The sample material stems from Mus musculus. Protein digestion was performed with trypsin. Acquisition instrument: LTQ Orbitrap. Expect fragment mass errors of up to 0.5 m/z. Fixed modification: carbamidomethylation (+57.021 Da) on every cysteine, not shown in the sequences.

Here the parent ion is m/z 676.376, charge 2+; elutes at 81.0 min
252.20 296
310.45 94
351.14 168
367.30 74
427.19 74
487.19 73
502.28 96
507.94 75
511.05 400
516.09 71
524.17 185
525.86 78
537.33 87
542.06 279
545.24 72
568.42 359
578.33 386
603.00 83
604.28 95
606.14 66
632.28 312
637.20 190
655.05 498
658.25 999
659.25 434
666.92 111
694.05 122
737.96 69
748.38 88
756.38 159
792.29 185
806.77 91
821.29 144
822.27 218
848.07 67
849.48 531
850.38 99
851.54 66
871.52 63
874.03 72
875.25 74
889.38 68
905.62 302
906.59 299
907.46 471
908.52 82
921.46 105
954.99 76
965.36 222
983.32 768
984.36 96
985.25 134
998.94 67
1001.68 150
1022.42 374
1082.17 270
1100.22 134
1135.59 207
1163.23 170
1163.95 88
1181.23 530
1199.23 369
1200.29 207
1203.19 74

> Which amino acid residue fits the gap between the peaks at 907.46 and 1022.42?
Difference 114.96, in line with aspartate (D) (residue mass 115.03).

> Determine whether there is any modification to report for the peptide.
Yes, report a heavy SILAC label on K12.

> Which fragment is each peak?
252.20 → y2 +VK[Label:13C(6)]
351.14 → y3 +V
578.33 → y5 +NL
792.29 → y7 +LT
907.46 → y8 +D
1022.42 → y9 +D
1135.59 → y10 +L
568.42 → y10 2+
889.38 → y8-H2O
427.19 → b4-H2O
542.06 → b5-H2O
756.38 → b7-H2O
983.32 → b9-H2O
908.52 → y8 isotope

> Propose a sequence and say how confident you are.
ESLDDLTNLVVK[Label:13C(6)]
Confidence: 99%